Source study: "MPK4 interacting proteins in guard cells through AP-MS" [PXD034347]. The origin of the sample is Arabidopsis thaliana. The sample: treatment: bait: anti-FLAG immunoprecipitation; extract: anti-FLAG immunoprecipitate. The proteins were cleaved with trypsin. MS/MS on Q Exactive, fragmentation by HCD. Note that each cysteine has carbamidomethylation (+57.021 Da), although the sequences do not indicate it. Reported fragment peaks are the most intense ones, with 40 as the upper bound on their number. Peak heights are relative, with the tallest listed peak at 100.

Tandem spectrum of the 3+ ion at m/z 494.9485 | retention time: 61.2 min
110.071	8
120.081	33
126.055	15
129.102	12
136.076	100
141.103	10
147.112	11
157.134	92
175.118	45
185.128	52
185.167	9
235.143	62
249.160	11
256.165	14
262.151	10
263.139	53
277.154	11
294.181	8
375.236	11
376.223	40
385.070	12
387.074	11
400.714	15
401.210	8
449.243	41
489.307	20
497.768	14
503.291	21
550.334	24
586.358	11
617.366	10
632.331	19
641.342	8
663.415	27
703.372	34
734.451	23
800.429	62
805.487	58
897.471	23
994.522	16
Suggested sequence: VYILPPPAEQLSR - 99%
Mods: none
Formula: C69H111N17O19
Precursor error: -0.4 ppm
Matched intensity: 58%
Backbone bonds with an ion: 11 of 12
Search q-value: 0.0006
Assignments:
- 175.118: y1
- 262.151: y2
- 375.236: y3
- 503.291: y4
- 632.331: y5
- 703.372: y6
- 800.429: y7
- 400.714: y7^2
- 897.471: y8
- 449.243: y8^2
- 994.522: y9
- 497.768: y9^2
- 263.139: b2
- 376.223: b3
- 489.307: b4
- 586.358: b5
- 235.143: a2
- 249.160: int YI-CO
- 277.154: int YI
- 136.076: imm. Y